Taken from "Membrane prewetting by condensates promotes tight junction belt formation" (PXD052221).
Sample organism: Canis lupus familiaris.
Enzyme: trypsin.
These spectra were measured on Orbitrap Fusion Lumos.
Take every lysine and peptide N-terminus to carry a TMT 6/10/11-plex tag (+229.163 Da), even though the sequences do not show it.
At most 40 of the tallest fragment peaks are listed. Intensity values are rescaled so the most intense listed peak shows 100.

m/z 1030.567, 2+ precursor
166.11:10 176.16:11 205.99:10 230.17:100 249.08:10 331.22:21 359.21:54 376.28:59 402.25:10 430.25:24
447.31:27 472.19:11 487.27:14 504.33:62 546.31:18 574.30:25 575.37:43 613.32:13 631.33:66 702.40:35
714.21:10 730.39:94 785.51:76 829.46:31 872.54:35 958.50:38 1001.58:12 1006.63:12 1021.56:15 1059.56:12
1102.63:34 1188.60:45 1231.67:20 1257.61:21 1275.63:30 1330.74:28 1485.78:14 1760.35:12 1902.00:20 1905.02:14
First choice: EAGSGVVETESPLAGAK, probability 99%
Mods: only the fixed ones; Elemental formula: C83[13C]8H152N20[15N]2O31; Monoisotopic mass: 2059.1203 Da; Intensity explained: 90%; Observed mass: 2059.119 Da; Order not shown by the fragments: P12-L13
Peaks accounted for: 376.28 y1; 447.31 y2; 504.33 y3; 575.37 y4; 785.51 y6; 872.54 y7; 1001.58 y8; 1102.63 y9; 1231.67 y10; 1330.74 y11; 359.21 b1; 430.25 b2; 487.27 b3; 574.30 b4; 631.33 b5; 730.39 b6; 829.46 b7; 958.50 b8; 1059.56 b9; 1188.60 b10; 1275.63 b11; 1485.78 b13; 613.32 b5-H2O; 1257.61 b11-H2O; 331.22 a1; 402.25 a2; 546.31 a4; 702.40 a6; 1021.56 parent-H2O^2; 230.17 cleaved tag